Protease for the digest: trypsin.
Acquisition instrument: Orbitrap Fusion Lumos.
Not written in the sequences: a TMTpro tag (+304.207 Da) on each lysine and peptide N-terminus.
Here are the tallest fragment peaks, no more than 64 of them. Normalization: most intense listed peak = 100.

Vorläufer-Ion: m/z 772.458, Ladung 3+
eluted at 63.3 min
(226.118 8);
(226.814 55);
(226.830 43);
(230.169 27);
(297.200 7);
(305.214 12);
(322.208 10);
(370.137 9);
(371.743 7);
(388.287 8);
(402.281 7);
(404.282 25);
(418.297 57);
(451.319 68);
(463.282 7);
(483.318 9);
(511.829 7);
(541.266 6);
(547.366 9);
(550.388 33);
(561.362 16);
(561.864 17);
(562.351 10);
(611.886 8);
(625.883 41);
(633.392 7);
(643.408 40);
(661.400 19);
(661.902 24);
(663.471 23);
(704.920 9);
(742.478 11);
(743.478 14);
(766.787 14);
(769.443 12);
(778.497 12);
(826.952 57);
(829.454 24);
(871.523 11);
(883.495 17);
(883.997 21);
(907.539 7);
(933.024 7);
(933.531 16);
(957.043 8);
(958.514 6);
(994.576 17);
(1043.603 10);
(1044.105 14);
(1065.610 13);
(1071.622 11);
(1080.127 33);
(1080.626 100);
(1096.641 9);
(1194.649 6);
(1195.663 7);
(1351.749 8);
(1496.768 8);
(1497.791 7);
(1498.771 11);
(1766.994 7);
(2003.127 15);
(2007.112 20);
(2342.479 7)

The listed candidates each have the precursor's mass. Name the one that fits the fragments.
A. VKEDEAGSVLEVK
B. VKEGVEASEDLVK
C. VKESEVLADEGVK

Answer: B
Per candidate, the matched b and y ions number 6 for A, 19 for B and 6 for C.

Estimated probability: 99%
Ion assignments: 305.214 [whole tag], 404.282 [b1], 451.319 [y1], 483.318 [b3^2], 511.829 [b4^2], 550.388 [y2], 561.362 [b5^2], 561.864 [b5^2 isotope], 625.883 [b6^2], 661.400 [b7^2], 661.902 [b7^2 isotope], 663.471 [y3], 704.920 [b8^2], 766.787 [prec-NH3^3], 769.443 [b9^2], 778.497 [y4], 826.952 [b10^2], 883.495 [b11^2], 883.997 [b11^2 isotope], 907.539 [y5], 933.024 [b12^2], 994.576 [y6], 1065.610 [y7], 1194.649 [y8]